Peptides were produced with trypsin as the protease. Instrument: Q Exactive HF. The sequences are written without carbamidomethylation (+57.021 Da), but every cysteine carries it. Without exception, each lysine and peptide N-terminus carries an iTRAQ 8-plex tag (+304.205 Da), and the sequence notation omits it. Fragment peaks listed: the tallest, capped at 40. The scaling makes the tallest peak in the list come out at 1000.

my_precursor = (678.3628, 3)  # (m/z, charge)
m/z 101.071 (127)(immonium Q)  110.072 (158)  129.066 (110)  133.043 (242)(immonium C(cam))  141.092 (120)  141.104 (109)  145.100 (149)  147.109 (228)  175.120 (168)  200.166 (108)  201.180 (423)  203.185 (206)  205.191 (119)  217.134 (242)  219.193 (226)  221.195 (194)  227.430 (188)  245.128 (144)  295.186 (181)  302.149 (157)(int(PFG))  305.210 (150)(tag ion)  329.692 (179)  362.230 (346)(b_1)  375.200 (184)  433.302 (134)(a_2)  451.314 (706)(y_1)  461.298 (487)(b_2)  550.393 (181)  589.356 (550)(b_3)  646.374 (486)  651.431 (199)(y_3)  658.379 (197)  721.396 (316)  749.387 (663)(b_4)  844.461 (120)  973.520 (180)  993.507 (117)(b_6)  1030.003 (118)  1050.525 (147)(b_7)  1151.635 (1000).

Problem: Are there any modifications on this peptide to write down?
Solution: No reportable modification.

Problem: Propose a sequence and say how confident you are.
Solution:
1) GVQCPFGATCTVK | firm

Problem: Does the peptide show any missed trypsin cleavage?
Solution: Missed sites: 0.